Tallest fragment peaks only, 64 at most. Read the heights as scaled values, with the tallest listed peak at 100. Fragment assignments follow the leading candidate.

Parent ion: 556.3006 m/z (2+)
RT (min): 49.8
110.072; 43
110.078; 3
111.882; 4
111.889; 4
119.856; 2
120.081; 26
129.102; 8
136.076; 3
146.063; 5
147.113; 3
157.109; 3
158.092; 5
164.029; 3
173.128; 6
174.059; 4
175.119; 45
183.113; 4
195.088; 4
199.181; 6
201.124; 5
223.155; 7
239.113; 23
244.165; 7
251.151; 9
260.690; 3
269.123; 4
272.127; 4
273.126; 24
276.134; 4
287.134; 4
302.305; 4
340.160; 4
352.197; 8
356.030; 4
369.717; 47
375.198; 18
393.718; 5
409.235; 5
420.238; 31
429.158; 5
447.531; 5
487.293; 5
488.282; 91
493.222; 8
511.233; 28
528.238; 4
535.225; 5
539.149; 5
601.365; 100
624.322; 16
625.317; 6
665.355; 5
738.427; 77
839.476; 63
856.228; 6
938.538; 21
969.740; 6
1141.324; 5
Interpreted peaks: 175.12 (y1), 375.20 (y3), 488.28 (y4), 601.37 (y5), 738.43 (y6), 369.72 (y6(2+)), 839.48 (y7), 420.24 (y7(2+)), 938.54 (y8), 174.06 (b1), 273.13 (b2), 511.23 (b4), 624.32 (b5), 157.11 (y1-18), 158.09 (y1-17), 287.13 (y2-17), 493.22 (b4-18), 146.06 (a1), 173.13 (internal-VT-28), 183.11 (internal-VT-18), 201.12 (internal-VT), 223.16 (internal-HL-28), 239.11 (internal-TH), 251.15 (internal-HL), 352.20 (internal-THL), 110.07 (imm(H))
Best candidate: (ac)-MVTHLLAER
Probability correct: 99%
Mods: acetylation on the N-terminus
Calculated monoisotopic mass: 1110.5856 Da
Mass error: +1.0 ppm
Cleavages seen: 7 of 8
Measured neutral mass: 1110.587 Da
Order not shown by the fragments: A7-E8

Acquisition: Taxon: Homo sapiens. Fragmentation technique: HCD.